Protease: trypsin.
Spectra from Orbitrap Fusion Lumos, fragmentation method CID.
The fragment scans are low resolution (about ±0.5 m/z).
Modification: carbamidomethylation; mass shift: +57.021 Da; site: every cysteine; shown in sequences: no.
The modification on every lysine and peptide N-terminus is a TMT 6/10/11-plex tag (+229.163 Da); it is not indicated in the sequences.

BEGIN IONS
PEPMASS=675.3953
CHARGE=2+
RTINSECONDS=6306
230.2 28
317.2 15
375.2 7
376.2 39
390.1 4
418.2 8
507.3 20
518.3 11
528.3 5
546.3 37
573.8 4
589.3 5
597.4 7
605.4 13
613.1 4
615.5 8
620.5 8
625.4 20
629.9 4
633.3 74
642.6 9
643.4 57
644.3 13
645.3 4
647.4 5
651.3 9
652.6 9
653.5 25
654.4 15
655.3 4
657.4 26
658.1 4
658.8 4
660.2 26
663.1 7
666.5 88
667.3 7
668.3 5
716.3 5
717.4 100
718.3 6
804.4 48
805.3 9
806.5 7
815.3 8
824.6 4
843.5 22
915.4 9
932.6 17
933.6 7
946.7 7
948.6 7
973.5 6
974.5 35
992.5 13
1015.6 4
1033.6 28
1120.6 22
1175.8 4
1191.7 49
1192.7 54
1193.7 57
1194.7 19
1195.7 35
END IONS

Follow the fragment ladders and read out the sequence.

Precursor m/z 675.3953 at 2+ works out to 1348.776 Da neutral mass.

y ions read from the C-terminal end; the starting point is water plus a proton (19.018):
y1 376.2: +357.2 = K(+229.16)
y2 507.3: +131.1 = M
y3 620.5: +113.2 = L/I
y4 717.4: +96.9 = P
y5 804.4: +87.0 = S
y6 932.6: +128.2 = Q
y7 1033.6: +101.0 = T
MH+ minus the last y ion: 316.2 = S with the terminal +229.16

Reading from the N-terminal end, the b series starts at a proton (1.007):
b1 317.2: +316.2 = S with the terminal +229.16
b2 418.2: +101.0 = T
b3 546.3: +128.1 = Q
b4 633.3: +87.0 = S
b6 843.5: +210.2 = a gap that may be L/I + P (this step gives no order)
b7 974.5: +131.0 = M
Step from the final b ion to the whole peptide (MH+ - H2O): 357.3 = K(+229.16)

For the matched peptide, STQSPLMK, the calculated mass is 1348.779 Da. Telling L from I takes more than these masses.

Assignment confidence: 99%
Peak labels: 317.2: b(1), 376.2: y(1), 418.2: b(2), 507.3: y(2), 518.3: a(3), 528.3: b(3)-H2O, 546.3: b(3), 620.5: y(3), 633.3: b(4), 666.5: p-H2O++, 717.4: y(4), 718.3: y(4) isotope, 804.4: y(5), 805.3: y(5) isotope, 843.5: b(6), 915.4: y(6)-NH3, 932.6: y(6), 933.6: y(6) isotope, 974.5: b(7), 1015.6: y(7)-H2O, 1033.6: y(7)